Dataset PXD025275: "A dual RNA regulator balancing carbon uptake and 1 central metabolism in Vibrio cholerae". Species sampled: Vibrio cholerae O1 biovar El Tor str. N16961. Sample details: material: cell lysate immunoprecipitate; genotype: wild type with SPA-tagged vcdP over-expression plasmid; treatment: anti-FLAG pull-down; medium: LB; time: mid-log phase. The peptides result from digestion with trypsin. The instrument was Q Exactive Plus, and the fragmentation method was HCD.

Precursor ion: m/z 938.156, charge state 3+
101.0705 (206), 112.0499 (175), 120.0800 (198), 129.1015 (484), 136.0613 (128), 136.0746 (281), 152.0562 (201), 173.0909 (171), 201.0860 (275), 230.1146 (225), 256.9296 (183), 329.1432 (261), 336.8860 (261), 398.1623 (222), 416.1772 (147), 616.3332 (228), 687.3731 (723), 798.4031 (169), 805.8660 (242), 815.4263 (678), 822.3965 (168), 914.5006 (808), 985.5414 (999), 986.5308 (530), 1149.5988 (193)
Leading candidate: AEQSVDIAAEVAGKVDMIAVQANQQVK
Conf.: 90%
Lower-ranked matches: n/a
Modifications: none
Molecular formula: C119H202N34O42S
Theoretical neutral mass: 2811.4437 Da
Share of listed intensity explained: 68%
Backbone bonds with an ion: 9 of 26
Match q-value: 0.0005
Protein match: Uncharacterized protein (VC_0913, Q9KTI9)
Location: 56-82
Species: Vibrio cholerae
Observed mass: 2811.446 Da
Explained peaks: 101.0705 [immonium Q] | 129.1015 [y1-H2O] | 173.0909 [a2] | 201.0860 [b2] | 329.1432 [b3] | 398.1623 [b4-H2O] | 416.1772 [b4] | 616.3332 [y5] | 687.3731 [y6] | 798.4031 [y7-NH3] | 815.4263 [y7] | 914.5006 [y8] | 985.5414 [y9] | 1149.5988 [y22²⁺]